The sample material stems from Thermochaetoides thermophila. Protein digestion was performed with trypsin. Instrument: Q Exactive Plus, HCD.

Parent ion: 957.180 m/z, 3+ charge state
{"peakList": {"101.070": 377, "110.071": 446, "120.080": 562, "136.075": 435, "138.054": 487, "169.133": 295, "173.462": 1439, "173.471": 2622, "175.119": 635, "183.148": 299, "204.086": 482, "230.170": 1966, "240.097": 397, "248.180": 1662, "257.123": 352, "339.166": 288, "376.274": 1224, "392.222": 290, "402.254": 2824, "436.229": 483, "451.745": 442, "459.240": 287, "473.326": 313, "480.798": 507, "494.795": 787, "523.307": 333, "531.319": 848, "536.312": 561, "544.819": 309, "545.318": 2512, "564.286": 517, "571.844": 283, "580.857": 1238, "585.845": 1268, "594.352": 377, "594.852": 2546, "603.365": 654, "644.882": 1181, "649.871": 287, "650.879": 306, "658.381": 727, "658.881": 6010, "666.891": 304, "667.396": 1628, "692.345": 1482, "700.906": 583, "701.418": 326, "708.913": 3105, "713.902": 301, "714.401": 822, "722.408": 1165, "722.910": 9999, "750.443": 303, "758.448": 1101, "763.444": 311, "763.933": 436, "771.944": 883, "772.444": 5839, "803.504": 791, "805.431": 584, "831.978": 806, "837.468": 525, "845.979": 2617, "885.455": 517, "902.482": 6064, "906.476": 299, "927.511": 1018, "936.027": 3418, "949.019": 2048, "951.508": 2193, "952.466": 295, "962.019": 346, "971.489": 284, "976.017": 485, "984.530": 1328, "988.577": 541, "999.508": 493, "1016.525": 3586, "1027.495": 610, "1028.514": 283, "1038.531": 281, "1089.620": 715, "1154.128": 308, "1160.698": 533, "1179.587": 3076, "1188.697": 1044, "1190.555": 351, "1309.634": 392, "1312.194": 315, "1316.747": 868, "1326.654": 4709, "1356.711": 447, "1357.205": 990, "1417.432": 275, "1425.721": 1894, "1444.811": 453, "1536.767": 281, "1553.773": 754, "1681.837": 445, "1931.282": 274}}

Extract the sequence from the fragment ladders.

Taking the precursor at m/z 957.180 with its charge of 3+, we get a neutral mass of 2868.518 Da.

y series | from C-terminus | start H2O + H+ (19.018):
y1 175.119: +156.101 = R
y3 436.229: +261.110 = a gap (could be F + N, in either order)
y4 564.286: +128.057 = Q
y5 692.345: +128.059 = Q
y6 805.431: +113.086 = L/I
y7 902.482: +97.051 = P
y8 1016.525: +114.043 = N
y9 1179.587: +163.062 = Y
y10 1326.654: +147.067 = F
y11 1425.721: +99.067 = V
y12 1553.773: +128.052 = Q
y13 1681.837: +128.064 = Q
Last y ion to MH+: 1187.69 = a gap (residues unknown)

b ladder from the N-terminus, baseline proton = 1.007:
b ion 803.504: +802.497 = a gap (residues unknown)
b ion 988.577: +185.073 = a gap (could be A + N, or G + Q, in either order)
b ion 1089.620: +101.043 = T
b ion 1188.697: +99.077 = V
b ion 1316.747: +128.050 = Q
b ion 1444.811: +128.064 = Q

So far the sequence reads {802.497}{185.073}TVQQVFYNPLQQ{261.110}R, with masses in place of the unread parts. Leu and Ile weigh the same, so both are written L.

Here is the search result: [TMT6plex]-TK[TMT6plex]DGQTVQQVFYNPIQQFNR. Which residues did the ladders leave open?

The gap of 802.497 is [TMT6plex]-TK[TMT6plex]D, calculated 802.495.
The gap of 185.073 is GQ, calculated 185.080.
The gap of 261.110 is FN, calculated 261.111.
Calculated mass 2868.529 Da; observed 2868.518 Da.

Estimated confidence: high, 99%
Explained peaks:
- y1, 175.119
- y3, 436.229
- y4, 564.286
- y5, 692.345
- y6, 805.431
- y7, 902.482
- y7^2, 451.745
- y8, 1016.525
- y9, 1179.587
- y10, 1326.654
- y11, 1425.721
- y12, 1553.773
- y13, 1681.837
- b3, 803.504
- b3^2, 402.254
- b5, 988.577
- b5^2, 494.795
- b6, 1089.620
- b6^2, 545.318
- b7, 1188.697
- b7^2, 594.852
- b8, 1316.747
- b8^2, 658.881
- b9, 1444.811
- b9^2, 722.910
- b10^2, 772.444
- b11^2, 845.979
- b12^2, 927.511
- b13^2, 984.530
- y7-17, 885.455
- y10-17, 1309.634
- y12-17, 1536.767
- b6-18^2, 536.312
- b7-18^2, 585.845
- b8-18^2, 649.871
- b9-18^2, 713.902
- b9-17^2, 714.401
- b10-18^2, 763.444
- b10-17^2, 763.933
- b11-17^2, 837.468
- b13-17^2, 976.017
- a7, 1160.698
- p-17^3, 951.508
- int QQ, 257.123
- imm(Q), 101.070
- imm(F), 120.080
- imm(Y), 136.075
- whole tag, 230.170